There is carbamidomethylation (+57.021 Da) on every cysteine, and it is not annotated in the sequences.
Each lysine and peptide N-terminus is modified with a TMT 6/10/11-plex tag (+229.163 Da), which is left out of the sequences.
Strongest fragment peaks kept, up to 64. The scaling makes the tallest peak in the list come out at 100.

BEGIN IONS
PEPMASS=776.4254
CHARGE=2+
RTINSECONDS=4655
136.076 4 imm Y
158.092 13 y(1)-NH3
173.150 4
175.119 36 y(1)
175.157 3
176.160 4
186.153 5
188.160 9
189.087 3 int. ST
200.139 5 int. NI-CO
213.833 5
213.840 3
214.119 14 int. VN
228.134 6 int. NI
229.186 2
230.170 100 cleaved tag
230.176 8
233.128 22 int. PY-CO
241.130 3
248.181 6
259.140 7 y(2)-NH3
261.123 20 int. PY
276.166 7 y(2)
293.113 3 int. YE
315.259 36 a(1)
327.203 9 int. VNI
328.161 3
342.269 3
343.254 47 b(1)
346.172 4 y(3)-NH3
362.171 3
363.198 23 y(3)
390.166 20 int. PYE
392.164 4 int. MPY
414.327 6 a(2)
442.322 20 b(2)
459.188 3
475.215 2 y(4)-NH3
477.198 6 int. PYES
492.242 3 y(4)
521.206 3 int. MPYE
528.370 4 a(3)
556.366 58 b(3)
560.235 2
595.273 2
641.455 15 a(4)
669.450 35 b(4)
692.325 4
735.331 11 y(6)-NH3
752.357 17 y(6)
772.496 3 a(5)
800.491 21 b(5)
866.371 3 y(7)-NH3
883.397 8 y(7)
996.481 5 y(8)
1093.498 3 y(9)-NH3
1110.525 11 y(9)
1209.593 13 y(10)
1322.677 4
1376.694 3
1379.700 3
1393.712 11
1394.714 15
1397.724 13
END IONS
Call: LVNIMPYESTR, probability 0.99
Modifications: only the fixed ones | Monoisotopic mass: 1550.8330 Da | Precursor mass error: +2.1 ppm | Intensity explained: 84% | Protein match: Receptor-type tyrosine-protein phosphatase delta (Ptprd, Q64487) | Protein positions: 1675-1685 | Observed mass: 1550.836 Da

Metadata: Species of origin: Mus musculus. Sample details: run type: fraction series; material: hippocampus; time: 12 months of age; extract: RIPA-insoluble fraction (8 M urea, 2% SDS); tmt mix: wild type and N40K transgenic; fraction: 25. Cleavage enzyme: trypsin. The spectra come from Q Exactive HF, and fragmentation was by HCD.